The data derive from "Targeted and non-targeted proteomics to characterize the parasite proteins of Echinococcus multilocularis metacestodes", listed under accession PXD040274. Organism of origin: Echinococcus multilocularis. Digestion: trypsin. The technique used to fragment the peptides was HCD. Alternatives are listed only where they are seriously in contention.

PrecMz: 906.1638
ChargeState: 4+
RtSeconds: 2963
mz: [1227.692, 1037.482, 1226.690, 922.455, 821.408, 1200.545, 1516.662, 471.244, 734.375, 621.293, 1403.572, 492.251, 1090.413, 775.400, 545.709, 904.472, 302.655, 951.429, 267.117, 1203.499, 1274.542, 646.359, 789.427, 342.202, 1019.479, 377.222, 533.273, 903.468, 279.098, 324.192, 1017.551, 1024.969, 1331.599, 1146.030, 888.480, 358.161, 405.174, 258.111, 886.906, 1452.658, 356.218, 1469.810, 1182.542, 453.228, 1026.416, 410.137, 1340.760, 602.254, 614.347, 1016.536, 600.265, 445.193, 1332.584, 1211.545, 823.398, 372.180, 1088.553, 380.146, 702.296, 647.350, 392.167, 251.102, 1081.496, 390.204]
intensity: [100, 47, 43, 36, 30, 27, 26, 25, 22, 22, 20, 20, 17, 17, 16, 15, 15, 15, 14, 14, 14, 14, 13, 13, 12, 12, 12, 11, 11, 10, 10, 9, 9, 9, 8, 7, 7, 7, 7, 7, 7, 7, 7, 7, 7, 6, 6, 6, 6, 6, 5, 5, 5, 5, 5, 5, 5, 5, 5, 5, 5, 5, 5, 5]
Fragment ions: 377.222 y3 +MVK | 492.251 y4 +D | 621.293 y5 +E | 734.375 y6 +L | 821.408 y7 +S | 922.455 y8 +T | 1037.482 y9 +D | 1200.545 y10 +Y | 1331.599 y11 +M | 392.167 b3 +M(+15.99)IM | 600.265 b5 +AH | 1090.413 b9 | 545.709 b9^2 | 1203.499 b10 +L | 602.254 b10^2 | 1274.542 b11 +A | 1403.572 b12 +E | 702.296 b12^2 | 1516.662 b13 +I | 886.906 b15^2 +KQ | 951.429 b16^2 +E | 1024.969 b17^2 +F | 1081.496 b18^2 +L | 1146.030 b19^2 +E | 1211.545 b20^2 +M | 1019.479 y9-18 | 1182.542 y10-18 | 445.193 b4-18 | 1026.416 b9-64 | 1452.658 b13-64 | 251.102 internal YD-28 | 258.111 internal QE | 279.098 internal YD | 358.161 internal LED | 380.146 internal YDT | 390.204 internal EFL | 410.137 internal MYD | 453.228 internal IMAH | 533.273 internal KQEF
Putative peptide: M(+15.99)IMAHC(+57.02)NTDLAEIKQEFLEMYDTSLEDMVK
Assignment confidence: about even, 60%
Could also be: MIM(+15.99)AHC(+57.02)NTDLAEIKQEFLEMYDTSLEDMVK (less likely, 35%)
These differ only in where the modification sits.
From protein: Annexin (EmuJ_000244000, A0A087W210); Residues: 273-302; Neutral mass: 3620.626 Da
Apparently also in the isolation window: EVIELPLLNPELFQR (2+), giving 342.202 b3 | 471.244 b4 | 789.427 y6 | 903.468 y7 | 1226.690 y10